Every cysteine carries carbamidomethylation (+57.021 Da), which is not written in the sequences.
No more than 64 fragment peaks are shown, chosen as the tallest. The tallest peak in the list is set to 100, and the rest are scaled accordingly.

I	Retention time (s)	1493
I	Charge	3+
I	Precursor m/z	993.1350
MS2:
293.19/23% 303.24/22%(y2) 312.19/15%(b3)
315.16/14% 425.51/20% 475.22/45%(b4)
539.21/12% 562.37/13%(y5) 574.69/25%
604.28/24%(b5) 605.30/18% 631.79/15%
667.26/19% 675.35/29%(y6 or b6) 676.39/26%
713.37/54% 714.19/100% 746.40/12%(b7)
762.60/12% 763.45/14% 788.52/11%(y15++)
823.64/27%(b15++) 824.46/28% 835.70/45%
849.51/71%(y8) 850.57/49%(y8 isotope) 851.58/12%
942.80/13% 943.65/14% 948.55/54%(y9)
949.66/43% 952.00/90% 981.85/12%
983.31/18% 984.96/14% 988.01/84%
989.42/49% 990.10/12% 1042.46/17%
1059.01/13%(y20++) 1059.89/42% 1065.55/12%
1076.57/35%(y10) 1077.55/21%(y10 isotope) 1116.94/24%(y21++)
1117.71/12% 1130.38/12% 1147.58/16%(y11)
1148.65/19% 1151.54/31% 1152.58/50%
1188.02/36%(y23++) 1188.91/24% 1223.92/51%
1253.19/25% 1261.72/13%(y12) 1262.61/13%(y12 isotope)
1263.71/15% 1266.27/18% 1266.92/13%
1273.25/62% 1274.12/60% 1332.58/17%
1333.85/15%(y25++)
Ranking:
1. (pyro)-QAEYEAADARDQANEANAQVSSLTSAKR, probability 99%
Mods: cyclisation to pyroglutamate on the N-terminus | Chemical formula: C121H193N39O49 | Theoretical neutral mass: 2976.3809 Da | Precursor error: +0.8 ppm | Share of listed intensity explained: 30% | Cleavages seen: 14 of 27 | Protein match: Myosin-4 (unc-54, P02566) | Location: 1710-1737 | Measured neutral mass: 2976.383 Da

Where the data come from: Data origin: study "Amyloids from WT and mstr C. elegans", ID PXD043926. The sample was taken from Caenorhabditis elegans. Young adult worms homogenized in NP-40 lysis buffer, Benzonase-treated; insoluble pellet washed, amyloids recovered in water washes and salted out with 200 mM NaCl; trypsin and chymotrypsin digestion; Orbitrap Fusion Lumos LC-MS/MS. Sample details: strain: N2; genotype: wild type; material: whole worms; time: young adult; extract: amyloid enrichment (water-recovered, NaCl-precipitated insoluble fraction). The peptides come from proteins digested with trypsin. Run on Orbitrap Fusion Lumos, fragmented with HCD. Fragment m/z values are accurate only to about 0.5.